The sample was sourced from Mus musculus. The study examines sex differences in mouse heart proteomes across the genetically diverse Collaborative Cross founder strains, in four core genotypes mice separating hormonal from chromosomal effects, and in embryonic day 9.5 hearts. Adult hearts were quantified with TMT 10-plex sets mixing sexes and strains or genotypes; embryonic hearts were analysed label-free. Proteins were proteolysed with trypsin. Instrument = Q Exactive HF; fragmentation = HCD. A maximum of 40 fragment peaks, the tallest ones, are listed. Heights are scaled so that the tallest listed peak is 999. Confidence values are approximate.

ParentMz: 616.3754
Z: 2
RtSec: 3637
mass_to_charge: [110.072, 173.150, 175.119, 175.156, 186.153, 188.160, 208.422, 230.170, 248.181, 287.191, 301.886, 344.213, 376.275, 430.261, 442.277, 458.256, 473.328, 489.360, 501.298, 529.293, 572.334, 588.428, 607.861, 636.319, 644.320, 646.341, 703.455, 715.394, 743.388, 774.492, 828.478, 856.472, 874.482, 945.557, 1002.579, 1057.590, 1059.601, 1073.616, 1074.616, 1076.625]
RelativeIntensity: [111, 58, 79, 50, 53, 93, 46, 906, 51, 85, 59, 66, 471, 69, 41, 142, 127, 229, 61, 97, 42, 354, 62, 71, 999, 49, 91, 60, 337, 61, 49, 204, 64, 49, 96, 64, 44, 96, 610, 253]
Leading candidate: [+229.1629]-GGNADVLK[+229.1629] (0.99)
Chemical formula: C48[13C]8H96N12[15N]2O16
Error: +2.0 ppm
Backbone bonds with an ion: 7 of 7
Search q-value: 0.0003
Protein match: Ankyrin repeat domain-containing protein 1 (Ankrd1, Q9CR42)
Position in protein: 196-203
Species: Mus musculus
Observed mass: 1230.736 Da
Residues the ladder does not order: none
Fragment ions: 376.275 y1; 489.360 y2; 588.428 y3; 703.455 y4; 774.492 y5; 945.557 y7; 287.191 b1; 344.213 b2; 458.256 b3; 529.293 b4; 644.320 b5; 743.388 b6; 856.472 b7; 430.261 a3; 501.298 a4; 715.394 a6; 828.478 a7; 607.861 precursor-NH3²⁺; 230.170 intact tag